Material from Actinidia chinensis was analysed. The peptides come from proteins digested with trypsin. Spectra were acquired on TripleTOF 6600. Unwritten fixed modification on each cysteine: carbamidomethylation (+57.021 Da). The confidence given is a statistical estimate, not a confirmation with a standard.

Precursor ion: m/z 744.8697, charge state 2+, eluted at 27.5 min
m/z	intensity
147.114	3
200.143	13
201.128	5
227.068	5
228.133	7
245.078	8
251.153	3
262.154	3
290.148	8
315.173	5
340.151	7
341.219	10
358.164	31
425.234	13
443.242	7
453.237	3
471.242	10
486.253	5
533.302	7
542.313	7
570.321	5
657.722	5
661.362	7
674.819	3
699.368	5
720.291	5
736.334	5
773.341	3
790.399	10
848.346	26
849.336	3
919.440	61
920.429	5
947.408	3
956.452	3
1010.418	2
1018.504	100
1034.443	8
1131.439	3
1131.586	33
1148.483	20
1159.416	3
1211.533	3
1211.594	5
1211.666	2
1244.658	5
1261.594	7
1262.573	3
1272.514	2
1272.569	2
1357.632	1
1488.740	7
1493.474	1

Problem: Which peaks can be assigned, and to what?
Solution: 147.114 = y1 +K, 533.302 = y5, 661.362 = y6 +Q, 790.399 = y7 +E, 919.440 = y8 +E, 1018.504 = y9 +V, 1131.586 = y10 +I, 1244.658 = y11 +L, 245.078 = b2 +ED, 358.164 = b3 +L, 471.242 = b4 +I, 570.321 = b5 +V, 699.368 = b6 +E, 956.452 = b8 +EQ, 227.068 = b2-H2O, 340.151 = b3-H2O, 453.237 = b4-H2O, 1211.533 = b11-H2O, 1488.740 = precursor

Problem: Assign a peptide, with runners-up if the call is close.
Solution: EDLIVEEQSGEIK
Posterior probability: 90%

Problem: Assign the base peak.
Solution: m/z 1018.504 is due to y9, that is, the last 9 residues (VEEQSGEIK), charge 1+.